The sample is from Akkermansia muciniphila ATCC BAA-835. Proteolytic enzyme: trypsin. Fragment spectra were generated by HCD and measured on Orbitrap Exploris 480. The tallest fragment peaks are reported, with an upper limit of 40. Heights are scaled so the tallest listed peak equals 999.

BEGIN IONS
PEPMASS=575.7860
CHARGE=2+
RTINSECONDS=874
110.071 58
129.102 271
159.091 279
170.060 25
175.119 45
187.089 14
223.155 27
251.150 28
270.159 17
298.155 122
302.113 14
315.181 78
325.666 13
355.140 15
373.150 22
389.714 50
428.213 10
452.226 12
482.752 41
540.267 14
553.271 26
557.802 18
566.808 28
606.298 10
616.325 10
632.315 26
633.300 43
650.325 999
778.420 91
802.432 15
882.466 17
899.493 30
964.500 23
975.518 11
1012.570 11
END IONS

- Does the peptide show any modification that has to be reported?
  No, nothing to report.

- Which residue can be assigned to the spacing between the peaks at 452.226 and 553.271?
  The two peaks differ by 101.045; this matches threonine (T), residue mass 101.048.

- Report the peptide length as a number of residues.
  Peptide length = 9 residues.

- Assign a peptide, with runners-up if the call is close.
  1) ADWKPTYNR	secure

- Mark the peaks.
  imm. W (159.09); y1 (175.12); int. DW (302.11); int. WK (315.18); y5++ (325.67); b3-H2O (355.14); b3 (373.15); y6++ (389.71); y3 (452.23); y7++ (482.75); y8++ (540.27); y4 (553.27); y5-H2O (632.32); y5-NH3 (633.30); y5 (650.33); y6 (778.42); y7 (964.50)

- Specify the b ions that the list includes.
  b3.

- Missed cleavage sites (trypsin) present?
  Zero.